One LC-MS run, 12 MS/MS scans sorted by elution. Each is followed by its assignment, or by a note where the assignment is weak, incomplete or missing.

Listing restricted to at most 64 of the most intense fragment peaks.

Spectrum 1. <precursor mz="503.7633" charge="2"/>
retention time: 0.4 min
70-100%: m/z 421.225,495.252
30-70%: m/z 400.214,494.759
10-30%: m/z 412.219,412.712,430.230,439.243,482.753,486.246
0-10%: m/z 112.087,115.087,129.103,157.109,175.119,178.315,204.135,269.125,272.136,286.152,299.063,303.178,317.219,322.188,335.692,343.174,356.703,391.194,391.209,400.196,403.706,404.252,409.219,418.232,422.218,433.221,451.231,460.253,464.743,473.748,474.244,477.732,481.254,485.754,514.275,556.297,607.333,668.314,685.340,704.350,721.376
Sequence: ERNRERF
ID confidence: strong
Alternatives: none
Modified residues: none; Explained intensity: 64%; Cleavages seen: 6 of 6
Peak labels:
322.188 → y2
451.231 → y3
607.333 → y4
721.376 → y5
439.243 → y6^2
286.152 → b2
400.196 → b3
556.297 → b4
685.340 → b5
343.174 → b5^2
421.225 → b6^2
433.221 → y3-18
704.350 → y5-17
269.125 → b2-17
668.314 → b5-17
412.219 → b6-18^2
412.712 → b6-17^2
494.759 → precursor-18^2
495.252 → precursor-17^2
112.087 → R-17 immonium

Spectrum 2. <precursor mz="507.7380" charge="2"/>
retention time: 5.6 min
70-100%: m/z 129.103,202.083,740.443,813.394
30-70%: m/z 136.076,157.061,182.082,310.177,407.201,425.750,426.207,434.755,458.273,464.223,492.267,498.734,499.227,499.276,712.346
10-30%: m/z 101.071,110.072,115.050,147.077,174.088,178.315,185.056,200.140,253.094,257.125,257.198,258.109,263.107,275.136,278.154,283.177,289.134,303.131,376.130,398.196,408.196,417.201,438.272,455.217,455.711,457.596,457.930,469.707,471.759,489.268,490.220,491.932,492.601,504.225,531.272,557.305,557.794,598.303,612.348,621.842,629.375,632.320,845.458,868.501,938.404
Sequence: SNTNC(cam)KKY
ID confidence: very strong
Alternatives: none
Modified residues: carbamidomethylation on C5; Explained intensity: 40%; Cleavages seen: 7 of 7
Peak labels:
182.082 → y1
310.177 → y2
438.272 → y3
598.303 → y4
712.346 → y5
813.394 → y6
407.201 → y6^2
464.223 → y7^2
202.083 → b2
303.131 → b3
417.201 → b7^2
398.196 → y6-18^2
455.217 → y7-18^2
455.711 → y7-17^2
185.056 → b2-17
408.196 → b7-18^2
174.088 → a2
275.136 → a3
498.734 → precursor-18^2
499.227 → precursor-17^2
376.130 → TNC(cam) internal
504.225 → TNC(cam)K internal
531.272 → NC(cam)KK internal
136.076 → Y immonium

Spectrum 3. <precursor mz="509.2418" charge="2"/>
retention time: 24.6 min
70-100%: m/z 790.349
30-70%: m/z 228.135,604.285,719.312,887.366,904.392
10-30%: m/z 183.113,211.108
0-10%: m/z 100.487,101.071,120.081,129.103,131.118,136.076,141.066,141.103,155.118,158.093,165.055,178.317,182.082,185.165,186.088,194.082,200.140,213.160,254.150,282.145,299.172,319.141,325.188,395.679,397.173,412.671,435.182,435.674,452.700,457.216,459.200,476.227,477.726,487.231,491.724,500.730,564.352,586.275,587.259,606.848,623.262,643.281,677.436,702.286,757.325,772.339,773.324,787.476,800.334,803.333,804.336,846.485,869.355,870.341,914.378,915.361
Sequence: no reliable match

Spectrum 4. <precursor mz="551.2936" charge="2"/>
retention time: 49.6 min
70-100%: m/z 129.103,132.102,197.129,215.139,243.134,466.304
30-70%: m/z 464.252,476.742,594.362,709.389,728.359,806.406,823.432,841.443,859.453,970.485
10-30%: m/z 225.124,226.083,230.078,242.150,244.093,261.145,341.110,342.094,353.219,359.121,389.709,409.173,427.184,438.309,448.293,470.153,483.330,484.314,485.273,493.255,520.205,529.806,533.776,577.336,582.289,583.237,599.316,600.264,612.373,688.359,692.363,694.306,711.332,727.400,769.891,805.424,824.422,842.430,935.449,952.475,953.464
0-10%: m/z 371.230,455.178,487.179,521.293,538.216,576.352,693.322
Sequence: ELKLQDNEL
ID confidence: very strong
Alternatives: none
Modified residues: none; Explained intensity: 61%; Cleavages seen: 7 of 8
Peak labels:
132.102 → y1
261.145 → y2
859.453 → y7
243.134 → b2
371.230 → b3
484.314 → b4
612.373 → b5
727.400 → b6
841.443 → b7
970.485 → b8
600.264 → y5-18
842.430 → y7-17
225.124 → b2-18
353.219 → b3-18
466.304 → b4-18
594.362 → b5-18
709.389 → b6-18
823.432 → b7-18
824.422 → b7-17
952.475 → b8-18
953.464 → b8-17
476.742 → b8-18^2
215.139 → a2
230.078 → DN internal
242.150 → LQ internal
244.093 → QD internal
341.110 → DNE-18 internal
359.121 → DNE internal
483.330 → LKLQ internal
485.273 → KLQD internal
487.179 → QDNE internal

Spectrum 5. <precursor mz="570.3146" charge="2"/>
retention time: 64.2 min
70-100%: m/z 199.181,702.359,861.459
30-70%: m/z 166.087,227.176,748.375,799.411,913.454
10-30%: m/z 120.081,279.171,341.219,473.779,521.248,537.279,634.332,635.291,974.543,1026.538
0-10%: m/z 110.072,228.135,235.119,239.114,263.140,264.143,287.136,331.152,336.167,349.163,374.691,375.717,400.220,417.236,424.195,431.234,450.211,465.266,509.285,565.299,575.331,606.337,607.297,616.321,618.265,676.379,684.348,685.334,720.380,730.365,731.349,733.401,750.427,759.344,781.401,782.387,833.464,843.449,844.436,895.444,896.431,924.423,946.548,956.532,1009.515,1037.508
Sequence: ILNPHTGQLF
ID confidence: very strong
Alternatives: none
Modified residues: none; Explained intensity: 82%; Cleavages seen: 9 of 9
Peak labels:
166.087 → y1
279.171 → y2
565.299 → y5
702.359 → y6
799.411 → y7
913.454 → y8
1026.538 → y9
227.176 → b2
341.219 → b3
575.331 → b5
676.379 → b6
733.401 → b7
861.459 → b8
431.234 → b8^2
974.543 → b9
684.348 → y6-18
685.334 → y6-17
781.401 → y7-18
782.387 → y7-17
895.444 → y8-18
896.431 → y8-17
1009.515 → y9-17
843.449 → b8-18
844.436 → b8-17
956.532 → b9-18
199.181 → a2
833.464 → a8
946.548 → a9
228.135 → LN internal
235.119 → PH internal
239.114 → HT internal
287.136 → TGQ internal
336.167 → PHT internal
349.163 → NPH internal
400.220 → TGQL internal
424.195 → HTGQ internal
450.211 → NPHT internal
521.248 → PHTGQ internal
634.332 → PHTGQL internal
110.072 → H immonium
120.081 → F immonium

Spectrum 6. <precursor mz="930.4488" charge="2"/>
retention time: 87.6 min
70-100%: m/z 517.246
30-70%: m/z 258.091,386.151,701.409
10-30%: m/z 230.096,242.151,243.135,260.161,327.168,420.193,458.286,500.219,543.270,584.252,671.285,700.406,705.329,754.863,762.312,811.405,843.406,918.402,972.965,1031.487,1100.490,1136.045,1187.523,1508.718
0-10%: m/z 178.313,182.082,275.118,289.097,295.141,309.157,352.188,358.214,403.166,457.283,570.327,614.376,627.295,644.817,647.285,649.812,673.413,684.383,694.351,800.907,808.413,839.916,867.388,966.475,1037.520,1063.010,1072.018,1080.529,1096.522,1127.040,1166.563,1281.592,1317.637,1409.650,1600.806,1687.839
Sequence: ARWEPPAGTAEDQVLGY
ID confidence: very strong
Alternatives: none
Modified residues: none; Explained intensity: 21%; Cleavages seen: 10 of 16
Peak labels:
182.082 → y1
352.188 → y3
1317.637 → y13
543.270 → b4
808.413 → b7
966.475 → b9
1037.520 → b10
1166.563 → b11
1281.592 → b12
1409.650 → b13
705.329 → b13^2
1508.718 → b14
754.863 → b14^2
811.405 → b15^2
839.916 → b16^2
327.168 → PAGT internal

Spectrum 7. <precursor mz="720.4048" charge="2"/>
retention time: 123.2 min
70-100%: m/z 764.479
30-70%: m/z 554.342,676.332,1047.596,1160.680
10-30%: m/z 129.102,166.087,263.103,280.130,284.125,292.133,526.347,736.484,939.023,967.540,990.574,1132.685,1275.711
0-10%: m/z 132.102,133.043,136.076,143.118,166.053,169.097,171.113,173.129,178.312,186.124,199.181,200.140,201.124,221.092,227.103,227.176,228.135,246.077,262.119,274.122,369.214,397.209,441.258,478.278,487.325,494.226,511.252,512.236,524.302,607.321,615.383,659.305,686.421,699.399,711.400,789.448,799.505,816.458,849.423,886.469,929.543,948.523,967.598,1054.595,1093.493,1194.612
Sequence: RGVQIPLPEGINF
ID confidence: very strong
Alternatives: none
Modified residues: none; Explained intensity: 67%; Cleavages seen: 7 of 12
Peak labels:
166.087 → y1
280.130 → y2
676.332 → y6
886.469 → y8
441.258 → b4
554.342 → b5
764.479 → b7
990.574 → b9
1047.596 → b10
524.302 → b10^2
1160.680 → b11
262.119 → y2-18
263.103 → y2-17
659.305 → y6-17
526.347 → a5
736.484 → a7
1132.685 → a11
711.400 → precursor-18^2
143.118 → GI-28 internal
171.113 → GI internal
200.140 → VQ-28 internal
227.103 → PE internal
228.135 → VQ internal
284.125 → PEG internal
397.209 → LPEG internal
511.252 → PEGIN internal

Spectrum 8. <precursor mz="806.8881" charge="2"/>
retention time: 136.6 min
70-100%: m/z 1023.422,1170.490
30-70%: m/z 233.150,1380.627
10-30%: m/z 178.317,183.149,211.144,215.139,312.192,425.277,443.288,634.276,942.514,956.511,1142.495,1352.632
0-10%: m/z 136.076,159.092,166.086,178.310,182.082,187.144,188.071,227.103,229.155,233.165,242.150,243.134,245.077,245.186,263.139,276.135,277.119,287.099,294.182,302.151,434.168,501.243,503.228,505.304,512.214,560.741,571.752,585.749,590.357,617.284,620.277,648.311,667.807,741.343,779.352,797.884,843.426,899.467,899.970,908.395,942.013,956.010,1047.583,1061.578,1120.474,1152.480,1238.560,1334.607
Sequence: GRTGEFMEDFPLTL
ID confidence: very strong
Alternatives: none
Modified residues: none; Explained intensity: 71%; Cleavages seen: 9 of 13
Peak labels:
233.150 → y2
443.288 → y4
590.357 → y5
501.243 → b5
648.311 → b6
779.352 → b7
908.395 → b8
1023.422 → b9
512.214 → b9^2
1170.490 → b10
585.749 → b10^2
634.276 → b11^2
1380.627 → b12
741.343 → b13^2
215.139 → y2-18
425.277 → y4-18
1152.480 → b10-18
1142.495 → a10
1352.632 → a12
797.884 → precursor-18^2
183.149 → PL-28 internal
211.144 → PL internal
245.077 → ED internal
277.119 → EF internal
294.182 → PLT-18 internal
312.192 → PLT internal

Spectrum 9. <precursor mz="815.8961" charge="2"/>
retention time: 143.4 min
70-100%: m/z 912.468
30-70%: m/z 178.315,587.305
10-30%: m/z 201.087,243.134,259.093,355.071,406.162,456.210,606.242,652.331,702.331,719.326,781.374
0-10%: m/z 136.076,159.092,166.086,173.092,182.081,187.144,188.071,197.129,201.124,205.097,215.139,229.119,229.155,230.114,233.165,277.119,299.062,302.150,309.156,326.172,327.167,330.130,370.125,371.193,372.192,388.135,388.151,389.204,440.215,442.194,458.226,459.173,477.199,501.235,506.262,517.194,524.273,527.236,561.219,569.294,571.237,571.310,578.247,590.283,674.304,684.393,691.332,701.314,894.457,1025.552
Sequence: AEEEFLPLDPTQEL
ID confidence: very strong
Alternatives: none
Modified residues: none; Explained intensity: 64%; Cleavages seen: 8 of 13
Peak labels:
389.204 → y3
587.305 → y5
702.331 → y6
912.468 → y8
1025.552 → y9
201.087 → b2
330.130 → b3
459.173 → b4
606.242 → b5
719.326 → b6
243.134 → y2-18
371.193 → y3-18
569.294 → y5-18
894.457 → y8-18
701.314 → b6-18
173.092 → a2
578.247 → a5
691.332 → a6
201.124 → LD-28 internal
229.119 → LD internal
230.114 → TQ internal
259.093 → EE internal
277.119 → EF internal
309.156 → PTQ-18 internal
326.172 → PLD internal
327.167 → PTQ internal
370.125 → EEE-18 internal
388.135 → EEE internal
388.151 → EEF-18 internal
406.162 → EEF internal
442.194 → DPTQ internal
456.210 → PTQE internal
524.273 → PLDPT internal
652.331 → PLDPTQ internal

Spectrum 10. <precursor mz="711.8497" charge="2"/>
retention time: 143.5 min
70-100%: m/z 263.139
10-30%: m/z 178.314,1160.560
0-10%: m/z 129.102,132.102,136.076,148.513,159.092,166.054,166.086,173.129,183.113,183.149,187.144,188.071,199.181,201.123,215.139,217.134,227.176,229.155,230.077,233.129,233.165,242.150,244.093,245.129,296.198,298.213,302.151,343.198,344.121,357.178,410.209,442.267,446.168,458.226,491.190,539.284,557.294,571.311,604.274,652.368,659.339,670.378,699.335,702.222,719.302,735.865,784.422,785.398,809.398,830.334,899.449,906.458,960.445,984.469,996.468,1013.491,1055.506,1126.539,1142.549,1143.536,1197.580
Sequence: VTLQDINDNFPF
ID confidence: very strong
Alternatives: none
Modified residues: none; Explained intensity: 64%; Cleavages seen: 9 of 11
Peak labels:
166.086 → y1
263.139 → y2
410.209 → y3
201.123 → b2
442.267 → b4
557.294 → b5
670.378 → b6
784.422 → b7
899.449 → b8
1013.491 → b9
1160.560 → b10
245.129 → y2-18
183.113 → b2-18
296.198 → b3-18
539.284 → b5-18
652.368 → b6-18
996.468 → b9-17
1142.549 → b10-18
1143.536 → b10-17
173.129 → a2
187.144 → TL-28 internal
215.139 → TL internal
230.077 → ND internal
242.150 → LQ internal
244.093 → QD internal
343.198 → TLQ internal
344.121 → NDN internal
357.178 → LQD internal
458.226 → TLQD internal
491.190 → NDNF internal

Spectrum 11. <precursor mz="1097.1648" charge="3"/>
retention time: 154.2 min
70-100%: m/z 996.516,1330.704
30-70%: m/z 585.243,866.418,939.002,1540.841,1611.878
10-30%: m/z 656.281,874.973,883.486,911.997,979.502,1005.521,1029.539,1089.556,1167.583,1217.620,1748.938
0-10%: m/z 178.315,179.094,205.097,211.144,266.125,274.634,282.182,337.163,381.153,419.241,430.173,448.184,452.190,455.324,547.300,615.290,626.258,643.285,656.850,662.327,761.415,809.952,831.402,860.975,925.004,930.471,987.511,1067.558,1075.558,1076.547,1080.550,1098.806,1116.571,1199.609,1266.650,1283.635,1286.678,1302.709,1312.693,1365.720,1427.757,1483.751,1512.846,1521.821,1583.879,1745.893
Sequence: not identified

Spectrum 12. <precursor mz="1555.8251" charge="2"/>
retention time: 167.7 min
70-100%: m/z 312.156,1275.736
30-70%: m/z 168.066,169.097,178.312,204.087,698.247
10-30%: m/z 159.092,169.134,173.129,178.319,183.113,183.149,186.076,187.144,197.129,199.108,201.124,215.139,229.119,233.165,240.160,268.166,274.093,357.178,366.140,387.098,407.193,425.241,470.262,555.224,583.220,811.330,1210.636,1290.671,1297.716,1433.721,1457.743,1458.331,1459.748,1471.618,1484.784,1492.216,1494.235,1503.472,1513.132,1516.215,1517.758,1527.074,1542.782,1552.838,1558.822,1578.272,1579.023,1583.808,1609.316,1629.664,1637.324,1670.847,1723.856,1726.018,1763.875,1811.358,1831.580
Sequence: unidentified

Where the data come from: Taxonomy: Homo sapiens. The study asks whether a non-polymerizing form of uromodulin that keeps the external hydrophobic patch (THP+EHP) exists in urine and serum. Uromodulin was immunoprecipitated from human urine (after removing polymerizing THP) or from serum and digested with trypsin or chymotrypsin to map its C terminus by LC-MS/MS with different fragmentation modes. The sample: method: Orbitrap Fusion Lumos, chymotrypsin digest, EThcD. The proteins underwent chymotrypsin digestion. Fragmentation: HCD.